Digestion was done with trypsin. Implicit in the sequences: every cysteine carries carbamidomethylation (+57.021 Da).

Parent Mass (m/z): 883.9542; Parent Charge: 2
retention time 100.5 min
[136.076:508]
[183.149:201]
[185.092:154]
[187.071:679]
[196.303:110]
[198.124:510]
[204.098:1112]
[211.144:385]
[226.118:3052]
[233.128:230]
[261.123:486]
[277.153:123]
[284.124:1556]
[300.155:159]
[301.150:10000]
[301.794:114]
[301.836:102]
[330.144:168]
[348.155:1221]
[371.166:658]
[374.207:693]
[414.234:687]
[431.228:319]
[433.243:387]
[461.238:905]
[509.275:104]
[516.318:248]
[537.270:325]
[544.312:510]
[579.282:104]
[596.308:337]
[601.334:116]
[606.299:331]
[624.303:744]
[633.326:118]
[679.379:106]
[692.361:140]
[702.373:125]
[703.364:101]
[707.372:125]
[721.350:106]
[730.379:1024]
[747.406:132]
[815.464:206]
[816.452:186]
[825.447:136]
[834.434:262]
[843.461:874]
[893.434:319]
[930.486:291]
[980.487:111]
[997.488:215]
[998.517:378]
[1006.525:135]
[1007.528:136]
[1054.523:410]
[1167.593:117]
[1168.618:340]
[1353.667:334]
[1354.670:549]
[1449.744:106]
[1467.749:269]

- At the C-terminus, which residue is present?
  Glycine, G.

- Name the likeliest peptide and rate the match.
  SPYIYPLYGLGELPQG - 99%

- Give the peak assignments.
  [(136.08, "Imm-Y"), (183.15, "PL-CO internal"), (185.09, "b2"), (187.07, "y2-NH3"), (198.12, "PQ-CO internal"), (204.10, "y2"), (211.14, "PL internal"), (226.12, "PQ internal"), (233.13, "PY-CO internal"), (261.12, "PY internal"), (277.15, "YI internal"), (284.12, "y3-NH3"), (300.16, "LGE internal"), (301.15, "y3"), (330.14, "b3-H2O"), (348.16, "b3"), (374.21, "PYI internal"), (414.23, "y4"), (431.23, "PLYG internal"), (433.24, "a4"), (461.24, "b4"), (537.27, "PYIY internal"), (544.31, "PLYGL internal"), (596.31, "a5"), (601.33, "PLYGLG internal"), (606.30, "b5-H2O"), (624.30, "b5"), (721.35, "b6"), (747.41, "PYIYPL internal"), (834.43, "b7"), (997.49, "b8"), (1054.52, "b9"), (1167.59, "b10"), (1353.67, "b12"), (1354.67, "b12 13C")]

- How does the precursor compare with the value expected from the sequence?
  The error is +0.7 ppm, given a calculated m/z of 883.9536.

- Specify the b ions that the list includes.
  b2, b3, b4, b5, b6, b7, b8, b9, b10 and b12.